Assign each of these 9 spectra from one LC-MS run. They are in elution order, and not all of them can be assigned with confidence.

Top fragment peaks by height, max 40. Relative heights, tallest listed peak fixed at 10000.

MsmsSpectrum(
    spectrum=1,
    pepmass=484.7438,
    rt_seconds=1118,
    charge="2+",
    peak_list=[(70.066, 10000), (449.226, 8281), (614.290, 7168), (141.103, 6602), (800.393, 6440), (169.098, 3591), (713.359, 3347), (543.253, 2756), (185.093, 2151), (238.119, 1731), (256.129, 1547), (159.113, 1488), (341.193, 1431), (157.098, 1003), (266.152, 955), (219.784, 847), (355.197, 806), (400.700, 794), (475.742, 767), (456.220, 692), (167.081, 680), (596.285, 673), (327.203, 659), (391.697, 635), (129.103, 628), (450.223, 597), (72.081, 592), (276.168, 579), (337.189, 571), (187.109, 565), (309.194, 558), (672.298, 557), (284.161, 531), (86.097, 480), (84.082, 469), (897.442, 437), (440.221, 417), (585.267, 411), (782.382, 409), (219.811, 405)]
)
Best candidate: APSVASDH[Carbamidomethyl]K (50%); else APSVASDHK[Carbamidomethyl] (20%)
The doubt is over which residue is modified.
Peak labels for the first candidate:
m/z 70.066: P immonium
m/z 72.081: V immonium
m/z 84.082: K-NH3 immonium
m/z 129.103: y1-H2O
m/z 141.103: a2
m/z 157.098: internal PS-CO
m/z 159.113: internal SV-CO
m/z 167.081: internal PS-H2O
m/z 169.098: b2
m/z 185.093: internal PS
m/z 187.109: internal SV
m/z 238.119: b3-H2O
m/z 256.129: b3
m/z 266.152: internal PSV-H2O
m/z 284.161: internal PSV
m/z 327.203: a4
m/z 337.189: b4-H2O
m/z 341.193: y2
m/z 355.197: b4
m/z 391.697: y7-H2O^2+
m/z 400.700: y7^2+
m/z 440.221: y8-H2O^2+
m/z 449.226: y8^2+
m/z 456.220: y3
m/z 475.742: precursor-H2O^2+
m/z 543.253: y4
m/z 596.285: y5-H2O
m/z 614.290: y5
m/z 713.359: y6
m/z 782.382: y7-H2O
m/z 800.393: y7
m/z 897.442: y8

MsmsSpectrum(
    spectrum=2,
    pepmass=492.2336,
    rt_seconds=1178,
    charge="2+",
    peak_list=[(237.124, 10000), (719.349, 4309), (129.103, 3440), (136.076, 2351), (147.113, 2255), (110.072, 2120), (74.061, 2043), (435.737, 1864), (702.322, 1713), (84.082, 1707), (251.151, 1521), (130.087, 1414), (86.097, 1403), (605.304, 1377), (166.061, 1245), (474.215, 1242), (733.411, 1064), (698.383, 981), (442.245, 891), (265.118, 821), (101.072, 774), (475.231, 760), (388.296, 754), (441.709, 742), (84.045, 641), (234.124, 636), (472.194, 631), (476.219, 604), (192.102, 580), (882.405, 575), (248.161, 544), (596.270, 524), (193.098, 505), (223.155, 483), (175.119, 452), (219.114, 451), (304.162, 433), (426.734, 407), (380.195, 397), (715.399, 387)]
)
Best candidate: TYNYH[Carbamidomethyl]TK (90%)
Peak labels:
m/z 74.061: a1
m/z 84.082: K-NH3 immonium
m/z 110.072: H immonium
m/z 129.103: y1-H2O
m/z 130.087: y1-NH3
m/z 136.076: Y immonium
m/z 147.113: y1
m/z 237.124: a2
m/z 248.161: y2
m/z 265.118: b2
m/z 441.709: y6^2+
m/z 442.245: y3
m/z 472.194: internal NYH[Carbamidomethyl]
m/z 605.304: y4
m/z 702.322: y5-NH3
m/z 719.349: y5
m/z 882.405: y6

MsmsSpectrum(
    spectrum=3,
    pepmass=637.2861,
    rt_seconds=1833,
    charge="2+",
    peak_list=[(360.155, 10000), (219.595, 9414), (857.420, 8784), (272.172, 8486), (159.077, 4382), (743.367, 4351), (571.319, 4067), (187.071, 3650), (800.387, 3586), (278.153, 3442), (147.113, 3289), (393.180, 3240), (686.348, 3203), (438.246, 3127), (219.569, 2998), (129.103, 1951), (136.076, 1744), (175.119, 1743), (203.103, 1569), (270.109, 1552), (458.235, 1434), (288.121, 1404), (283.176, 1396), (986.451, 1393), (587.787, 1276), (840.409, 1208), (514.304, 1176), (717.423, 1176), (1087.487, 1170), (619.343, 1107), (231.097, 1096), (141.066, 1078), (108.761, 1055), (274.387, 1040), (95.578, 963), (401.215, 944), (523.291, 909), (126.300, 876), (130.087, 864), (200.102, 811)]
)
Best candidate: GETENGDIE[Carbamidomethyl]PR (70%)
Peak labels:
m/z 159.077: a2
m/z 175.119: y1
m/z 187.071: b2
m/z 203.103: internal ET-CO
m/z 231.097: internal ET
m/z 270.109: b3-H2O
m/z 272.172: y2
m/z 288.121: b3
m/z 458.235: y3
m/z 571.319: y4
m/z 686.348: y5
m/z 743.367: y6
m/z 986.451: y8

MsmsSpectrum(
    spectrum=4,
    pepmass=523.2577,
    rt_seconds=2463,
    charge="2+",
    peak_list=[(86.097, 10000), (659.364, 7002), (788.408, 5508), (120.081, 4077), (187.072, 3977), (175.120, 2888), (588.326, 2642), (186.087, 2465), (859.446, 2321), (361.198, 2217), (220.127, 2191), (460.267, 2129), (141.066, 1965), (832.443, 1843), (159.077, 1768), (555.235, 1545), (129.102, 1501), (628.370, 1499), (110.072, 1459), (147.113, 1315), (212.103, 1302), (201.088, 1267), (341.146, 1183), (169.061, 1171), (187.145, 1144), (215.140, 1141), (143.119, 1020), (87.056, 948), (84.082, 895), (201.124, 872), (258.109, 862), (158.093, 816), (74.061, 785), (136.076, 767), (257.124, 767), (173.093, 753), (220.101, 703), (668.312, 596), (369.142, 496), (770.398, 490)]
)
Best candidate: AN[Deamidated]AEAQVWR (95%)
Peak labels:
m/z 158.093: y1-NH3
m/z 159.077: a2
m/z 169.061: b2-H2O
m/z 173.093: internal AE-CO
m/z 175.120: y1
m/z 187.072: b2
m/z 201.088: internal AE
m/z 258.109: b3
m/z 361.198: y2
m/z 369.142: b4-H2O
m/z 460.267: y3
m/z 588.326: y4
m/z 659.364: y5
m/z 770.398: y6-H2O
m/z 788.408: y6
m/z 859.446: y7

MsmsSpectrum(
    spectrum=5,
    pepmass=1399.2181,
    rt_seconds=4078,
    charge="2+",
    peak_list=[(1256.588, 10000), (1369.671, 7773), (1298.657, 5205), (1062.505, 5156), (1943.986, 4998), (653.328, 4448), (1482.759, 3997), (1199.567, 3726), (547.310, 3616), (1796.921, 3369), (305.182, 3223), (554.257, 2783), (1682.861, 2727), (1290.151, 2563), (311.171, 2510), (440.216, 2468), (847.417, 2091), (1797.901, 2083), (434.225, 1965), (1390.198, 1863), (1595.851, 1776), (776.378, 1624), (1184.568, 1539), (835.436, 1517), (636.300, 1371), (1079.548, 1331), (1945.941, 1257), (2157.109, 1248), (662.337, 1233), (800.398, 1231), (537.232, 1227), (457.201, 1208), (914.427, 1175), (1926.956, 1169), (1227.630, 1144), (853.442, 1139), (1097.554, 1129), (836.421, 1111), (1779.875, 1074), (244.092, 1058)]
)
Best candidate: SLPVNENVFNSLILGHSQANDLESAK as its M+1 isotope (99%)
Peak labels:
m/z 244.092: internal NE
m/z 305.182: y3
m/z 311.171: internal PVN
m/z 434.225: y4
m/z 440.216: internal PVNE
m/z 547.310: y5
m/z 554.257: internal PVNEN
m/z 653.328: internal PVNENV
m/z 662.337: y6
m/z 776.378: y7
m/z 835.436: b8-H2O
m/z 836.421: b8-NH3
m/z 847.417: y8
m/z 853.442: b8
m/z 1062.505: y10
m/z 1184.568: b11-NH3
m/z 1199.567: y11
m/z 1256.588: y12
m/z 1290.151: b24^2+
m/z 1298.657: y24^2+
m/z 1369.671: y13
m/z 1390.198: precursor-NH3^2+
m/z 1482.759: y14
m/z 1595.851: y15
m/z 1682.861: y16
m/z 1779.875: y17-NH3
m/z 1796.921: y17
m/z 1926.956: y18-NH3
m/z 1943.986: y18
m/z 2157.109: y20

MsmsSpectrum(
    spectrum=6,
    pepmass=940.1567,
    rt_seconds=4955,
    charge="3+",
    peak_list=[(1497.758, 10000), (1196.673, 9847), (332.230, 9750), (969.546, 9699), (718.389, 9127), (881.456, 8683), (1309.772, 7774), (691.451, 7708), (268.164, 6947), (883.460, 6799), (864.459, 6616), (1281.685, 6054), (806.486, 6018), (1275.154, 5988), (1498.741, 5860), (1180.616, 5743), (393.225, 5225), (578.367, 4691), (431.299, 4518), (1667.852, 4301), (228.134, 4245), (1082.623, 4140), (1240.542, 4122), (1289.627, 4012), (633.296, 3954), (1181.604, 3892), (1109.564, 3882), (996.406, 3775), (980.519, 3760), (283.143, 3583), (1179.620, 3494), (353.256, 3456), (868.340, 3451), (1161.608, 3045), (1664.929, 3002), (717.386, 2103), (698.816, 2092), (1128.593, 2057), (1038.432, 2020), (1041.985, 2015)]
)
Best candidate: VGLGGDGEDTHVQMLLNLYDLFVK[Carbamidomethyl]K (70%)
Peak labels:
m/z 228.134: internal VQ
m/z 332.230: y2
m/z 431.299: y3
m/z 578.367: y4
m/z 633.296: b13^2+
m/z 691.451: y5
m/z 698.816: b14^2+
m/z 806.486: y6
m/z 969.546: y7
m/z 1082.623: y8
m/z 1196.673: y9
m/z 1275.154: y22^2+
m/z 1309.772: y10
m/z 1664.929: y13-NH3

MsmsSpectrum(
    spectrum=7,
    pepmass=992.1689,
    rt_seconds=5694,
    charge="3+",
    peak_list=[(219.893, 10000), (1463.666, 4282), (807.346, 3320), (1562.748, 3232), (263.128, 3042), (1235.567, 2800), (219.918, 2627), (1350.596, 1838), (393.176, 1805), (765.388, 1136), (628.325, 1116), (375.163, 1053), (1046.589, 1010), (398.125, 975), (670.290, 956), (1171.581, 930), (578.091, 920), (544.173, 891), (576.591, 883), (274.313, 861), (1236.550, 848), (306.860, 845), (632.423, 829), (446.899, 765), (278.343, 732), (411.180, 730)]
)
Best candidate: EPTTQITLNALDIVLDSVELHFEC[Carbamidomethyl]SK as its M+2 isotope (40%); else EPTTQITLN[Deamidated]ALDIVLDSVELHFEC[Carbamidomethyl]SK as its M+1 isotope (15%)
The extra dalton could be deamidation or an isotope peak.
Peak labels for the first candidate:
m/z 411.180: b4-H2O
m/z 670.290: y5
m/z 807.346: y6
m/z 1235.567: y10
m/z 1350.596: y11
m/z 1463.666: y12
m/z 1562.748: y13

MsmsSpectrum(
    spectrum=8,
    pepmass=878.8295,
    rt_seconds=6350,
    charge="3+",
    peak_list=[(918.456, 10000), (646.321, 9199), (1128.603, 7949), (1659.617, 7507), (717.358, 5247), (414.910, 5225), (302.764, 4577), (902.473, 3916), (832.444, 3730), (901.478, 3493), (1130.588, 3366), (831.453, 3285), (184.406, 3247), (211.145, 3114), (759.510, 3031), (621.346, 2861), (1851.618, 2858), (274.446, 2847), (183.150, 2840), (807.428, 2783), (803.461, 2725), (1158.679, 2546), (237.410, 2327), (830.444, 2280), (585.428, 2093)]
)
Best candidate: MPGFFQPLPLIAYETTIEILIVK as its M+1 isotope (60%)
Peak labels:
m/z 585.428: y5
m/z 918.456: b8
m/z 1128.603: b10
m/z 1158.679: y10

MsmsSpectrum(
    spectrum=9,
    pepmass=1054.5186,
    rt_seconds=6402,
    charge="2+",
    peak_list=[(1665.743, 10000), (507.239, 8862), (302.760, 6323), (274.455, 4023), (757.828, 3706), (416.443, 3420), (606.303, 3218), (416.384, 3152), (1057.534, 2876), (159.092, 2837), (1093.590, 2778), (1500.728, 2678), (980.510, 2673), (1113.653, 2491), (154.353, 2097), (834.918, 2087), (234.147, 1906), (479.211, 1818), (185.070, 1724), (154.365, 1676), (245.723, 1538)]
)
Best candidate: LSNPEHNKEHVGSAQRM[Oxidation]R as its M+2 isotope (55%)
Peak labels:
m/z 606.303: y4
m/z 1057.534: y9
m/z 1500.728: b14

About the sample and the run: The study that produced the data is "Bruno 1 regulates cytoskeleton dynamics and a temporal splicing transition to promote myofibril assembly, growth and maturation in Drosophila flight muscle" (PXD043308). Sample species: Drosophila melanogaster. Sample conditions: material: flight muscle. Digest: trypsin. These are HCD spectra acquired on Q Exactive HF.